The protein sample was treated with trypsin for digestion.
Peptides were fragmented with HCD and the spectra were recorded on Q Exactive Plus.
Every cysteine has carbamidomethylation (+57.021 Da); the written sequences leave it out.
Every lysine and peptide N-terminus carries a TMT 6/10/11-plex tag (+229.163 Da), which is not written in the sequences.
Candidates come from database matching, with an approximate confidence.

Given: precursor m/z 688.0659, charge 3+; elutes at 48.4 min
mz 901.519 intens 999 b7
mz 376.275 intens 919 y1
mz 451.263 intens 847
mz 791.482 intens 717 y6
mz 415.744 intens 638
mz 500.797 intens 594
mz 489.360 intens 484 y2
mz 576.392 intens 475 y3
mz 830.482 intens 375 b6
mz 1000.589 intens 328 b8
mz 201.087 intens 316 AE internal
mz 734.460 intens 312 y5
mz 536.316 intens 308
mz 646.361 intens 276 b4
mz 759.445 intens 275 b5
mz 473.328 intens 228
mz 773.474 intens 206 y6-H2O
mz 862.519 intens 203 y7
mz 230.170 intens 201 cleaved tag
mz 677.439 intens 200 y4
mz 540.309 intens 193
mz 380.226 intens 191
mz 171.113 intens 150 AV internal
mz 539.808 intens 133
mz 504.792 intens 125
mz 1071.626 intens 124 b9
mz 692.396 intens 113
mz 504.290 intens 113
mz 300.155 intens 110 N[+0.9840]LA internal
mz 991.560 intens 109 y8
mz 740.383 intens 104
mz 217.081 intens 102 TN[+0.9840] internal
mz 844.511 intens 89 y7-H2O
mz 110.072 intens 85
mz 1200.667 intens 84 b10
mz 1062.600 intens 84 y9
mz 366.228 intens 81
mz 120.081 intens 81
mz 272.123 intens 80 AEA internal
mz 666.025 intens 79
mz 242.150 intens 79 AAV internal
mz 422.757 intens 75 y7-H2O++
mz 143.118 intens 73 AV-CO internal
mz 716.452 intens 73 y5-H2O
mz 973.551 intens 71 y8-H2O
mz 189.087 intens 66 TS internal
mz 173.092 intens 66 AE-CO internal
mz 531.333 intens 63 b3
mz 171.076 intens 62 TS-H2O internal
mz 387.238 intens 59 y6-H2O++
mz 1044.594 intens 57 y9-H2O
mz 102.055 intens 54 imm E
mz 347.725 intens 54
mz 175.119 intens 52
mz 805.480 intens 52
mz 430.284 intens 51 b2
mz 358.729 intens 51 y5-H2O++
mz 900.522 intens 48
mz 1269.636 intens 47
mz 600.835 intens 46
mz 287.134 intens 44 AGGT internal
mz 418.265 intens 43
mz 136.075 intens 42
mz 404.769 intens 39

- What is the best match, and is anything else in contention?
  SLTN[+0.9840]LAAVAEAGGTSLK [very high, 99%]

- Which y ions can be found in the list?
  y1, y2, y3, y4, y5, y6, y7, y8 and y9.

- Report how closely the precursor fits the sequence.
  Calculated m/z: 688.0647; error: +1.7 ppm.